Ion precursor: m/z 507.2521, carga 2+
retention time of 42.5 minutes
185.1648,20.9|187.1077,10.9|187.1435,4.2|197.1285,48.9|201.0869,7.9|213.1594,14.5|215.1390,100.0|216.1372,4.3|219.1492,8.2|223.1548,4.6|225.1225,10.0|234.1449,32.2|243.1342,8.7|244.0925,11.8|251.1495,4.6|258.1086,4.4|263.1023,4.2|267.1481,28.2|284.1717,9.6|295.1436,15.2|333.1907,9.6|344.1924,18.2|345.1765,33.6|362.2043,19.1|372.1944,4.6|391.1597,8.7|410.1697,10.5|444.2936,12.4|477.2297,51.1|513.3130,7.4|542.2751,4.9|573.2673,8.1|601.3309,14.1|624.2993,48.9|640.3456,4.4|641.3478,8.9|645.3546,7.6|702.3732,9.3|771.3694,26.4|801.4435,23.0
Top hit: EIFFDQSK - 99%
Modifications: none
Chemical formula: C47H68N10O15
Theoretical neutral mass: 1012.4866 Da
Error: +3.0 ppm
Intensity explained: 64%
Ions assigned: 215.14 [a2], 216.14 [y2-H2O], 225.12 [b2-H2O], 234.14 [y2], 243.13 [b2], 244.09 [int DQ], 263.10 [int FD], 267.15 [int FF-CO], 295.14 [int FF], 344.19 [y3-H2O], 345.18 [y3-NH3], 362.20 [y3], 372.19 [b3-H2O], 391.16 [int FDQ], 410.17 [int FFD], 477.23 [y4], 624.30 [y5], 771.37 [y6]

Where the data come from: Digestion was done with trypsin. Run on Q Exactive, fragmented with HCD.